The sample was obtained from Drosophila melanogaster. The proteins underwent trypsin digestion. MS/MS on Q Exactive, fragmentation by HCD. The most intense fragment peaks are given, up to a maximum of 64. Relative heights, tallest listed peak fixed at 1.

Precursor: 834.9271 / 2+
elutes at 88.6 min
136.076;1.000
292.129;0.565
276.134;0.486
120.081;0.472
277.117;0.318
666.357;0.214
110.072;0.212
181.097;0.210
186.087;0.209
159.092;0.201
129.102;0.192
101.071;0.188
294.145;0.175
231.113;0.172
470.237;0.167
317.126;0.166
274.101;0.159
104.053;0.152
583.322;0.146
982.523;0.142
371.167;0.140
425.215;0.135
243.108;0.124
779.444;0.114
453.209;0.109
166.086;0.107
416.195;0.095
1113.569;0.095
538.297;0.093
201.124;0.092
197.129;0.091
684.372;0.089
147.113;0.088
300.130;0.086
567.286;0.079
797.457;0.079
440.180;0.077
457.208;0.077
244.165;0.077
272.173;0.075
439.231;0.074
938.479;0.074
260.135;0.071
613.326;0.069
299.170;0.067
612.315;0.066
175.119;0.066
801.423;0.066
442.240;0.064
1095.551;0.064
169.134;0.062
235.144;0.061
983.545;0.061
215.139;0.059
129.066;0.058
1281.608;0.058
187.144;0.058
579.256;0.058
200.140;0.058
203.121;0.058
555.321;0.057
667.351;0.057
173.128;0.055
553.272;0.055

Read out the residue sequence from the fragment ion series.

For the precursor at m/z 834.9271 in charge state 2+, the neutral mass is 1667.840 Da.

y series, C-terminal end first, starting from the mass of water plus a proton (19.018):
y1 166.086: +147.068 = F
y2 294.145: +128.059 = Q
y3 457.208: +163.063 = Y
Difference between MH+ and the last y ion: 1211.64 = a gap that this step does not resolve

b series, N-terminal residue first, counted from a proton (1.007):
b? 129.066: +128.059 = a gap consistent with Q, or A + G
b? 186.087: +57.021 = G
b? 243.108: +57.021 = G
b? 371.167: +128.059 = Q
b? 470.237: +99.070 = V
b? 583.322: +113.085 = L/I
b? 684.372: +101.050 = T
b? 797.457: +113.085 = L/I
b? 982.523: +185.066 = a gap consistent with A + N, or G + Q
b? 1113.569: +131.046 = M

Joining the ladders at b 1113.569 and y 457.208: 99.08 = V

Combined: <gap 128.059>GGQVLTL<gap 185.066>MVYQF. These steps give only the mass of each gap. Any L could be I.

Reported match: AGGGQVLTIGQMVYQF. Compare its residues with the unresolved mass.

Gap 128.059 -> AG (128.059)
Gap 185.066 -> GQ (185.080)
Total: 1667.834 Da calculated, 1667.840 Da from the precursor.

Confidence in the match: firm
Fragment ions: {"immonium Y": 136.08, "int YQ": 292.13, "y2-H2O": 276.13, "immonium F": 120.08, "y2-NH3": 277.12, "b8-H2O": 666.36, "b3": 186.09, "a2": 101.07, "y2": 294.15, "b6": 470.24, "int GQM": 317.13, "immonium M": 104.05, "b7": 583.32, "b11": 982.52, "b5": 371.17, "b4": 243.11, "b9-H2O": 779.44, "b6-NH3": 453.21, "y1": 166.09, "int GQMV": 416.20, "b12": 1113.57, "int LT-H2O": 197.13, "b8": 684.37, "int GGGQ": 300.13, "b9": 797.46, "y3-NH3": 440.18, "y3": 457.21, "int IGQ": 299.17, "a6": 442.24, "b12-H2O": 1095.55, "int LT": 215.14, "b2": 129.07, "int LT-CO": 187.14, "a7": 555.32}